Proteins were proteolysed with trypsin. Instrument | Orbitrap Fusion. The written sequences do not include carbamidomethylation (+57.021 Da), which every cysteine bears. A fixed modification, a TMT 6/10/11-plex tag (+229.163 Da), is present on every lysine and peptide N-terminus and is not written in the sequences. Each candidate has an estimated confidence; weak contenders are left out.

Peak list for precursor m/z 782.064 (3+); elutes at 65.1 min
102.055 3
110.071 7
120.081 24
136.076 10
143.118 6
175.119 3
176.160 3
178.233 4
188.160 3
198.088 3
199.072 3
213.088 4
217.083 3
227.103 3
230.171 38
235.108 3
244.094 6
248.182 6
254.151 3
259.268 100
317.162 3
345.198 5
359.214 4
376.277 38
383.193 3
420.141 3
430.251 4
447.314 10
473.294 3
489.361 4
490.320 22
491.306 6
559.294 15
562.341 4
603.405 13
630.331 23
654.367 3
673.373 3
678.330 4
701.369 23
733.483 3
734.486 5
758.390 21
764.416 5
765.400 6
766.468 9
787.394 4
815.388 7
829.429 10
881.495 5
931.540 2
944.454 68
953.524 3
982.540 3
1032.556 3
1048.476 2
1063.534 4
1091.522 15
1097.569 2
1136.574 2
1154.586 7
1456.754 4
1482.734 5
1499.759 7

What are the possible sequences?
EAEAAGADFVGDTDYINK (near certain)

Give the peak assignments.
| m/z | ion |
|---|---|
| 944.45 | b8 |
| 230.17 | intact tag |
| 376.28 | y1 |
| 120.08 | Imm-F |
| 630.33 | b4 |
| 701.37 | b5 |
| 490.32 | y2 |
| 758.39 | b6 |
| 1091.52 | b9 |
| 559.29 | b3 |
| 603.41 | y3 |
| 136.08 | Imm-Y |
| 829.43 | b7 |
| 766.47 | y4 |
| 1154.59 | y8 |
| 244.09 | internal GAD |
| 881.50 | y5 |
| 359.21 | b1 |
| 1063.53 | a9 |
| 430.25 | b2 |
| 473.29 | y2-NH3 |
| 199.07 | internal DT-H2O |
| 673.37 | a5 |
| 102.06 | Imm-E |
| 217.08 | internal DT |
| 982.54 | y6 |
| 1097.57 | y7 |
| 1136.57 | y8-H2O |